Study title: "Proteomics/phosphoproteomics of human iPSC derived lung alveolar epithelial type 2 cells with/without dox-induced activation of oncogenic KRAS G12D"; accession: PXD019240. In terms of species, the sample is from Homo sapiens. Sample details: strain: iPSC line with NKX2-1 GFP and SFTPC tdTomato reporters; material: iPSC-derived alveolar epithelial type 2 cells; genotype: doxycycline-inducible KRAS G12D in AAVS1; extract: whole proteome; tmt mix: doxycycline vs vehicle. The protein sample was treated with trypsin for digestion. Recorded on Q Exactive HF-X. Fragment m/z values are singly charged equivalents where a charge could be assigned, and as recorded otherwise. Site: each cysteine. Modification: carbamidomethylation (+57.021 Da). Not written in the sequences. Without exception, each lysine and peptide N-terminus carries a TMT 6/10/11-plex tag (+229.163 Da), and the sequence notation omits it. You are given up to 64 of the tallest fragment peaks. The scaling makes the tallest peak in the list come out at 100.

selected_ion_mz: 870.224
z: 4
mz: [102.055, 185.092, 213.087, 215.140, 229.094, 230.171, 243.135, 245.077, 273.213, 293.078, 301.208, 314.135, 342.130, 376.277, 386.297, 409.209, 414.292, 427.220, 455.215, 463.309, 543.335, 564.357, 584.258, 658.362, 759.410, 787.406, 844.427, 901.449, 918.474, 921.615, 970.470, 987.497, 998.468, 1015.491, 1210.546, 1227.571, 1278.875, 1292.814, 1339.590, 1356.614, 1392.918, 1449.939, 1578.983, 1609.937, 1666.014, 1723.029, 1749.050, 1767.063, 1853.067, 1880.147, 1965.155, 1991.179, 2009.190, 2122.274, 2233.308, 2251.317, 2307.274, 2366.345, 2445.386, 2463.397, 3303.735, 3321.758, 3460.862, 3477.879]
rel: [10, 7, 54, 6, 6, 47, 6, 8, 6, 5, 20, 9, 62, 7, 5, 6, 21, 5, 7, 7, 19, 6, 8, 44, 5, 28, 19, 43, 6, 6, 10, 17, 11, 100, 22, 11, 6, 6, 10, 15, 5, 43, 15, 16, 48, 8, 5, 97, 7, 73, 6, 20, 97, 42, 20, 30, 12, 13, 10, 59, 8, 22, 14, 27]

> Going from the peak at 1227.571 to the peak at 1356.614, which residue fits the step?
The observed gap, 129.043, agrees with the residue mass of glutamate (E), 129.043.

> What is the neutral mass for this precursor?
Take the m/z, subtract 1.00728, multiply what remains by 4, and you get 3476.867 Da.

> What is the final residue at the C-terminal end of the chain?
Lysine, K.

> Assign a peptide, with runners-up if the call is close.
AIEDEGGNPDEIEITSEGNKKTSK
Confidence in the match: 0.99
Competing matches: -

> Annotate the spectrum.
- 1015.491: b8
- 2009.190: y12
- 1767.063: y10
- 1880.147: y11
- 342.130: int. PDE
- 2463.397: y16
- 213.087: int. PD
- 1666.014: y9
- 230.171: tag ion
- 658.362: b4
- 1449.939: y7
- 901.449: b7
- 2122.274: y13
- 2251.317: y14
- 787.406: b5
- 3477.879: parent
- 1210.546: b10-NH3
- 414.292: b2
- 2233.308: y14-H2O
- 1991.179: y12-H2O
- 301.208: b1
- 543.335: b3
- 844.427: b6
- 987.497: a8
- 1578.983: y8
- 1356.614: b11
- 2366.345: y15
- 998.468: b8-NH3
- 1227.571: b10
- 102.055: Imm-E
- 1339.590: b11-NH3
- 2445.386: y16-H2O
- 245.077: int. ED
- 584.258: int. PDEIE
- 463.309: y2
- 455.215: int. PDEI
- 185.092: int. PD-CO
- 376.277: y1
- 215.140: int. IT
- 564.357: y3
- 1278.875: y5
- 243.135: int. IE
- 921.615: y4
- 273.213: a1
- 229.094: int. GGN
- 1392.918: y6
- 1749.050: y10-H2O
- 386.297: a2
- 759.410: a5

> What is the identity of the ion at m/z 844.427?
The signal at m/z 844.427 is annotated b6: the first 6 residues (AIEDEG), charge 1+.

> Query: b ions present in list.
b1, b2, b3, b4, b5, b6, b7, b8, b10 and b11.

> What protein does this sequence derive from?
Scaffold attachment factor B1 (SAFB, Q15424), residues 64 to 87.

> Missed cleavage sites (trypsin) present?
Yes, 2; the enzyme did not cut after K20 and K21.